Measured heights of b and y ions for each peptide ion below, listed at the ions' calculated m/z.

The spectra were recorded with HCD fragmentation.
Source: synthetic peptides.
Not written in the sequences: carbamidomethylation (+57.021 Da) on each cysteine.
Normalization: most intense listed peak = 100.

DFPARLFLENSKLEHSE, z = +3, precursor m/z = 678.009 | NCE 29
148.060 | 9 = y1,
263.103 | 19 = b2,
350.692 | 2 = b6^2,
360.155 | 1 = b3,
371.690 | 3 = y6^2,
372.151 | 19 = y3,
415.206 | 6 = y7^2,
424.227 | 2 = b7^2,
472.228 | 11 = y8^2,
480.769 | 3 = b8^2,
501.194 | 9 = y4,
536.749 | 4 = y9^2,
545.290 | 2 = b9^2,
587.294 | 2 = b5,
593.291 | 3 = y10^2,
614.278 | 16 = y5,
645.828 | 1 = b11^2,
700.378 | 7 = b6,
723.367 | 1 = y12^2,
742.373 | 9 = y6,
766.417 | 2 = b13^2,
801.418 | 2 = y13^2,
829.405 | 11 = y7,
830.938 | 8 = b14^2,
836.936 | 6 = y14^2,
847.446 | 12 = b7,
885.463 | 100 = y15^2,
899.468 | 16 = b15^2,
943.448 | 11 = y8,
960.530 | 8 = b8,
1072.491 | 5 = y9,
1089.573 | 8 = b9,
1185.575 | 1 = y10,
1203.616 | 3 = b10,
1290.648 | 1 = b11

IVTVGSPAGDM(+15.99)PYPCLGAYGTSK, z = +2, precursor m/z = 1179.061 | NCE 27
147.113 | 2 = y1,
213.160 | 12 = b2,
234.145 | 8 = y2,
314.207 | 24 = b3,
335.193 | 6 = y3,
392.214 | 29 = y4,
413.276 | 5 = b4,
470.297 | 5 = b5,
555.277 | 24 = y5,
557.329 | 12 = b6,
626.314 | 8 = y6,
654.382 | 1 = b7,
683.336 | 32 = y7,
725.419 | 5 = b8,
730.831 | 2 = y13^2,
782.441 | 1 = b9,
796.420 | 9 = y8,
816.855 | 2 = y15^2,
897.468 | 7 = b10,
900.900 | 100 = y17^2,
944.416 | 19 = y18^2,
956.451 | 5 = y9,
972.927 | 24 = y19^2,
1022.461 | 13 = y20^2,
1044.503 | 13 = b11,
1053.503 | 98 = y10,
1072.985 | 20 = y21^2,
1122.519 | 2 = y22^2,
1216.567 | 5 = y11,
1304.619 | 12 = b13,
1313.620 | 47 = y12,
1460.655 | 13 = y13,
1561.703 | 1 = b15,
1575.682 | 5 = y14,
1632.703 | 13 = y15,
1674.787 | 2 = b16,
1703.740 | 3 = y16,
1800.793 | 28 = y17,
1887.825 | 3 = y18,
1944.847 | 11 = y19

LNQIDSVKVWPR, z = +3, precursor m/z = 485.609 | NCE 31
175.119 | 15 = y1,
228.134 | 38 = b2,
272.172 | 49 = y2,
343.211 | 16 = y5^2,
356.193 | 22 = b3,
436.261 | 35 = y7^2,
458.251 | 71 = y3,
493.775 | 80 = y8^2,
550.317 | 57 = y9^2,
557.319 | 74 = y4,
614.346 | 43 = y10^2,
671.367 | 100 = y11^2,
685.414 | 57 = y5,
784.483 | 15 = y6,
871.515 | 31 = y7,
986.542 | 70 = y8,
1099.626 | 23 = y9

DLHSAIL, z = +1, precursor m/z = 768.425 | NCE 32
366.177 | 100 = b3,
453.209 | 57 = b4,
524.246 | 71 = b5,
540.314 | 16 = y5,
637.330 | 40 = b6

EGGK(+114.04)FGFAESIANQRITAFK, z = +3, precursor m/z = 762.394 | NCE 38
147.113 | 52 = y1,
187.071 | 7 = b2,
294.181 | 44 = y2,
365.218 | 17 = y3,
466.266 | 19 = y4,
486.231 | 15 = b4,
524.799 | 10 = y9^2,
624.857 | 19 = y11^2,
689.378 | 11 = y12^2,
724.896 | 28 = y13^2,
735.451 | 10 = y6,
798.431 | 9 = y14^2,
826.941 | 52 = y15^2,
863.510 | 16 = y7,
900.476 | 35 = y16^2,
977.553 | 54 = y8,
1048.590 | 100 = y9,
1161.674 | 21 = y10,
1248.706 | 48 = y11,
1377.749 | 23 = y12,
1448.786 | 16 = y13